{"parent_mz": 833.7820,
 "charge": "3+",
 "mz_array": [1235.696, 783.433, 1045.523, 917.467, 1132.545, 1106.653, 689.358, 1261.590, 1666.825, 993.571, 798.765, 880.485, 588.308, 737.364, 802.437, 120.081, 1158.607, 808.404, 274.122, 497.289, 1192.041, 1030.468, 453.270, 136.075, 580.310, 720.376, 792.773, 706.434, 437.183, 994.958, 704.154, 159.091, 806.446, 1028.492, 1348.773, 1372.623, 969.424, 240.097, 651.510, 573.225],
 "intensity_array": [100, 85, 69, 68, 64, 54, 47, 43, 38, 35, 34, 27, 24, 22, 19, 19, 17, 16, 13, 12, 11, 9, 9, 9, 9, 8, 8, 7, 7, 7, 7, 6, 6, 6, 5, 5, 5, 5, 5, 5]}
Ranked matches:
1) AVFSRRYLLQNTALEVFMANR - high
Calculated monoisotopic mass: 2498.3216 Da; Mass error: +1.0 ppm; Bond coverage: 3 of 20; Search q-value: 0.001; From protein: Neurobeachin (Nbea, Q9EPN1); Protein positions: 2204-2224; Species: Mus musculus
Assigned peaks: 880.485 -> b7, 993.571 -> b8 +L, 497.289 -> b8 2+, 1106.653 -> b9 +L, 120.081 -> F immonium, 136.075 -> Y immonium

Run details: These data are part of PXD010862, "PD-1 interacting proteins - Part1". This sample is of Mus musculus origin. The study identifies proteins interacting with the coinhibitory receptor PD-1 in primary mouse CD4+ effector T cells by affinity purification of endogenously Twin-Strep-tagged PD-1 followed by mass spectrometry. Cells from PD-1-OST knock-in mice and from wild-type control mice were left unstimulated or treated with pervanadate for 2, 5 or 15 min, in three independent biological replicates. Recorded for this sample: material: CD4+ effector T cells; extract: Strep-Tactin affinity purification of PD-1 complexes. Digestion was done with trypsin. Acquisition was done on Orbitrap Fusion Lumos. Fragment m/z values are singly charged equivalents where a charge could be assigned, and as recorded otherwise.